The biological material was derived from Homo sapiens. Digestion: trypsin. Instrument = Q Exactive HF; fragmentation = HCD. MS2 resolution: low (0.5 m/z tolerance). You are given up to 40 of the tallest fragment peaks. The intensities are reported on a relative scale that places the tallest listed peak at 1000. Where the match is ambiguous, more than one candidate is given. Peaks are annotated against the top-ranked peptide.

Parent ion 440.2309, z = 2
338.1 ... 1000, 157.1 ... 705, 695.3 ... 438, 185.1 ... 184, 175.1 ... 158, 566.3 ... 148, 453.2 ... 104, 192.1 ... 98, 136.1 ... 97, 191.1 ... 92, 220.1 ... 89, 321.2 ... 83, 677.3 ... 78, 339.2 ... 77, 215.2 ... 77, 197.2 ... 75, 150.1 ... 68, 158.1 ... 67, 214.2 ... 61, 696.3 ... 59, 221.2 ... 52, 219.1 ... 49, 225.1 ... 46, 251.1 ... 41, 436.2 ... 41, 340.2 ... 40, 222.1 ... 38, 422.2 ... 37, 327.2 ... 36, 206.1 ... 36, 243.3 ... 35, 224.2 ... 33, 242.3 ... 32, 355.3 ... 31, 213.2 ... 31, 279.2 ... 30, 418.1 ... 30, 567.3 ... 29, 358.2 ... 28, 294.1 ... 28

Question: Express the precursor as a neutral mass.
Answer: 878.447 Da, where the mass equals 2 times (m/z − 1.00728).

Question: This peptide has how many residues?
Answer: 7 residues long.

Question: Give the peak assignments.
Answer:
136.1	imm(Y)
157.1	a2 or y1-H2O
175.1	y1
185.1	b2
338.1	y2
436.2	y3-NH3
453.2	y3
695.3	y5
696.3	y5 13C

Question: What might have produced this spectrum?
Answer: LAIEDYR, strong

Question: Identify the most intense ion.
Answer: That's y2 at m/z 338.1, in other words the last 2 residues (YR), charge 1+.